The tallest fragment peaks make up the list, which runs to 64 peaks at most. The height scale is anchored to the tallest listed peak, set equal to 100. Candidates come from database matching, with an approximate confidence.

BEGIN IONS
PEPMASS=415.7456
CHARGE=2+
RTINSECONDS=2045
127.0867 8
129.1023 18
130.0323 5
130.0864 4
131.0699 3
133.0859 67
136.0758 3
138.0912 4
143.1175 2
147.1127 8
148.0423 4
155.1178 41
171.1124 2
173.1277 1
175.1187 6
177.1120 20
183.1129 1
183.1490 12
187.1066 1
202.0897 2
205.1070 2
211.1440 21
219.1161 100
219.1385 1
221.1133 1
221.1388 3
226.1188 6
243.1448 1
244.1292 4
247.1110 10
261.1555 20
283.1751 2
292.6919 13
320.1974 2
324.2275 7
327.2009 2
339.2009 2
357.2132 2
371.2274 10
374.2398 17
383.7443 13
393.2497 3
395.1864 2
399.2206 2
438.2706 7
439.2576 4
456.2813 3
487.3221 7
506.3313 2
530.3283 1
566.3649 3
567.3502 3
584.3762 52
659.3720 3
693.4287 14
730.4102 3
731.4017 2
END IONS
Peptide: M(ox)VPLLNK - firm, 99%
Theoretical neutral mass: 829.4732 Da | Precursor error: +4.2 ppm | Bonds covered: 5 of 6 | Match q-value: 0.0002 | Protein match: Junction plakoglobin (JUP, P14923)
Annotated peaks:
  147.1127 y1
  261.1555 y2
  374.2398 y3
  487.3221 y4
  584.3762 y5
  292.6919 y5^2
  247.1110 b2
  129.1023 y1-H2O
  130.0864 y1-NH3
  243.1448 y2-H2O
  244.1292 y2-NH3
  357.2132 y3-NH3
  567.3502 y5-NH3
  183.1129 b2-CH4SO
  393.2497 b4-CH4SO
  506.3313 b5-CH4SO
  219.1161 a2
  383.7443 parent-CH4SO^2
  183.1490 internal-PL-CO
  211.1440 internal-PL
  324.2275 internal-PLL
  438.2706 internal-PLLN

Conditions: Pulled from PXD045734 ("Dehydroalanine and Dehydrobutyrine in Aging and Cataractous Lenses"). The sample comes from Homo sapiens. The sample: material: lens fiber cells; extract: urea-insoluble fraction; lens region: cortex. The proteins underwent trypsin digestion. These are HCD spectra acquired on Q Exactive.